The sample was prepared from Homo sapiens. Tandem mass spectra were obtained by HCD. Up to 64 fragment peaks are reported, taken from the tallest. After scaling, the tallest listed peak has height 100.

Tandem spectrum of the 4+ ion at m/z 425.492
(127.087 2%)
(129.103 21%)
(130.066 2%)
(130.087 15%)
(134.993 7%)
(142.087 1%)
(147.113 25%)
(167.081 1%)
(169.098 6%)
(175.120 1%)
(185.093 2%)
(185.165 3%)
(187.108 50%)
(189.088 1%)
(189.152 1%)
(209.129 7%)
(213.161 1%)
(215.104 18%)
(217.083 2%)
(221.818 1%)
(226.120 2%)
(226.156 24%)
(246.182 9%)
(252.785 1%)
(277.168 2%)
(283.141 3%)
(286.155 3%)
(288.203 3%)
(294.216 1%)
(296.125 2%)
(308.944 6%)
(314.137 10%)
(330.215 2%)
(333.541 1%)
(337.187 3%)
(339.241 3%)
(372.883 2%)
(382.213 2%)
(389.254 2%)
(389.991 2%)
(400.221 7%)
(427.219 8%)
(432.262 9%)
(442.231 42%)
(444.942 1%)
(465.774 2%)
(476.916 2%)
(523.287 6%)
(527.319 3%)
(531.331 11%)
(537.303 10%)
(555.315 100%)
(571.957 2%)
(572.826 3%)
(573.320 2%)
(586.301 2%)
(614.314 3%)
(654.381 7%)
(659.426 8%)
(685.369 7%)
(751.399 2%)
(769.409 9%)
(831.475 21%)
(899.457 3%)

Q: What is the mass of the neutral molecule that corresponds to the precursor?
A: Take the m/z, subtract 1.00728, multiply what remains by 4, and you get 1697.939 Da.

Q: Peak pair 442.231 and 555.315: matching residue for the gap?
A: Measured gap 113.084 versus residue mass 113.084: a match to leucine or isoleucine (L/I).

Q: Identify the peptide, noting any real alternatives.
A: KPSEIVDVGDKVWVK (confidence 99%)

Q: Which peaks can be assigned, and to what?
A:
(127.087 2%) ?
(129.103 21%) y(1)-H2O+
(130.066 2%) ?
(130.087 15%) y(1)-NH3+
(134.993 7%) ?
(142.087 1%) ?
(147.113 25%) y(1)+
(167.081 1%) internal-PS-H2O
(169.098 6%) ?
(175.120 1%) ?
(185.093 2%) internal-PS
(185.165 3%) internal-IV-CO
(187.108 50%) internal-VD-CO
(189.088 1%) internal-SE-CO
(189.152 1%) ?
(209.129 7%) b(2)-NH3+
(213.161 1%) internal-IV
(215.104 18%) internal-VD
(217.083 2%) internal-SE
(221.818 1%) ?
(226.120 2%) ?
(226.156 24%) b(2)+
(246.182 9%) y(2)+
(252.785 1%) ?
(277.168 2%) ?
(283.141 3%) ?
(286.155 3%) internal-VW
(288.203 3%) ?
(294.216 1%) ?
(296.125 2%) internal-PSE-H2O
(308.944 6%) ?
(314.137 10%) internal-PSE
(330.215 2%) y(5)++
(333.541 1%) ?
(337.187 3%) ?
(339.241 3%) ?
(372.883 2%) ?
(382.213 2%) y(10)+++
(389.254 2%) ?
(389.991 2%) ?
(400.221 7%) internal-VGDK
(427.219 8%) internal-PSEI
(432.262 9%) y(3)+
(442.231 42%) b(4)+
(444.942 1%) ?
(465.774 2%) y(8)++
(476.916 2%) ?
(523.287 6%) y(9)++
(527.319 3%) a(5)+
(531.331 11%) y(4)+
(537.303 10%) b(5)-H2O+
(555.315 100%) b(5)+
(571.957 2%) ?
(572.826 3%) y(10)++
(573.320 2%) ?
(586.301 2%) ?
(614.314 3%) ?
(654.381 7%) b(6)+
(659.426 8%) y(5)+
(685.369 7%) y(12)-NH3++
(751.399 2%) b(7)-H2O+
(769.409 9%) b(7)+
(831.475 21%) y(7)+
(899.457 3%) ?